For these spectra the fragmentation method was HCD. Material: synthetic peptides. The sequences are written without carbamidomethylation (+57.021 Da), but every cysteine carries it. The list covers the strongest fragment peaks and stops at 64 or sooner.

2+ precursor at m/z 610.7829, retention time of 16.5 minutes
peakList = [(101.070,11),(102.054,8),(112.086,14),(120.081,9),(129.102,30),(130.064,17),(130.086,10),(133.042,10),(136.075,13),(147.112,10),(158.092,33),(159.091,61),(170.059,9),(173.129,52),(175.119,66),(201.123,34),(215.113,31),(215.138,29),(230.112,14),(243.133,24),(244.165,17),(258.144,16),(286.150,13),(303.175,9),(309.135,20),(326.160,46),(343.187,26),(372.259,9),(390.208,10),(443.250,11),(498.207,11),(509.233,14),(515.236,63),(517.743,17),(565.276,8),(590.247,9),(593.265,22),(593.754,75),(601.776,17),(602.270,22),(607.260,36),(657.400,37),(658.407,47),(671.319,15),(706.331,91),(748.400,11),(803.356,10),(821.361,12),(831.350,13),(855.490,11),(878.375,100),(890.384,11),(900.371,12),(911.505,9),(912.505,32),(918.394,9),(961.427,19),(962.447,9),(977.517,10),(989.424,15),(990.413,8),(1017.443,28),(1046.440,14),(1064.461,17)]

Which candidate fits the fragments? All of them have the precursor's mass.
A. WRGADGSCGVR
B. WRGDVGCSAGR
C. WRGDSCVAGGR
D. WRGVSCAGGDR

Final answer: B, WRGDVGCSAGR. Matched b and y fragment ions: 6 for A, 15 for B, 10 for C and 6 for D.

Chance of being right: 0.99
Assigned peaks: y9 878.375, y7 706.331, y1 175.119, b4 515.236, Imm-W 159.091, b2-NH3 326.160, y6 607.260, y1-NH3 158.092, y2-NH3 215.113, y10-NH3 1017.443, b2 343.187, precursor-NH3 2+ 602.270, a9 961.427, precursor-H2O 2+ 601.776, y10 2+ 517.743, b6 671.319, b9 989.424, y10-NH3 2+ 509.233, Imm-R-NH3 112.086, b10 1046.440, b7 831.350, y3-NH3 286.150, y8 821.361, b8-H2O 900.371, b4-NH3 498.207, y8-H2O 803.356, Imm-C(cam) 133.042, y4 390.208, b8 918.394, y3 303.175